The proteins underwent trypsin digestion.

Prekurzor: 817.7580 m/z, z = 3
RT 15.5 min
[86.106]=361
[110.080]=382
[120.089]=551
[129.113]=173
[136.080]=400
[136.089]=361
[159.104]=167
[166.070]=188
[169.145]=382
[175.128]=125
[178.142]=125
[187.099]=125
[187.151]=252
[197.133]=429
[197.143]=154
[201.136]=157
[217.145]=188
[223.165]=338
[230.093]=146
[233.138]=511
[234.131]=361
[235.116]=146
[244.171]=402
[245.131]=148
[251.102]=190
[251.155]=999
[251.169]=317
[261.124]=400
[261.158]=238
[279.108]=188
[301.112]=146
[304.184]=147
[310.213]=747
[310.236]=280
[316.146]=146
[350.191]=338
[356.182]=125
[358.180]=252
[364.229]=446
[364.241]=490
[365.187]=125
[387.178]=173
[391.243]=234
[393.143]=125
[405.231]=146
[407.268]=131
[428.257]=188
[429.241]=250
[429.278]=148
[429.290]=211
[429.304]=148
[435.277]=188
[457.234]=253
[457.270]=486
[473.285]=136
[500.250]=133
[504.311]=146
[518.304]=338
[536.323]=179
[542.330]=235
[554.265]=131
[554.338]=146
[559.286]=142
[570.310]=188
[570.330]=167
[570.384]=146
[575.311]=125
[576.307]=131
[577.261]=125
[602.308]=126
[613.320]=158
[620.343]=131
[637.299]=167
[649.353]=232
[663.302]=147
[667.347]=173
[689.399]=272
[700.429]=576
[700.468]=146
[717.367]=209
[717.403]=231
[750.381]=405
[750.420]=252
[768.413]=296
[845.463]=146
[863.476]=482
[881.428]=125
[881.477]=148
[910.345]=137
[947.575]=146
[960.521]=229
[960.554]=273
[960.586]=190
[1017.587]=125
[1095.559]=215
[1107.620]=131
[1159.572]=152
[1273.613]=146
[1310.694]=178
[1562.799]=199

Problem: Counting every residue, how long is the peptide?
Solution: Number of residues: 21.

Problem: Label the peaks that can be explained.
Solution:
y2: 244.171
y3: 391.243
y4: 504.311
y6: 700.429
y7: 863.476
y8: 960.554
y9: 1107.620
y9²⁺: 554.338
b2: 251.155
b3: 364.229
b4: 435.277
b5: 536.323
b6: 667.347
b7: 768.413
b2-H2O: 233.138
b5-H2O: 518.304
b6-H2O: 649.353
b7-H2O: 750.381
b19-H2O²⁺: 1095.559
internal PVL: 310.213
internal PYP: 358.180
internal YDN: 393.143
internal PYPVL: 570.330
internal PYPVLF: 717.403

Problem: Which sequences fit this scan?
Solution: LHIATMTPYDNSFPYPVLFPK
Certainty: strong

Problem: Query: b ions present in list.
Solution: b2, b3, b4, b5, b6 and b7.

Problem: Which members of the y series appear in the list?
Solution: y2, y3, y4, y6, y7, y8 and y9.

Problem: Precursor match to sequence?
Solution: Error in ppm: +7.2 (calculated m/z 817.7521).

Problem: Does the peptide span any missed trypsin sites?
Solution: No.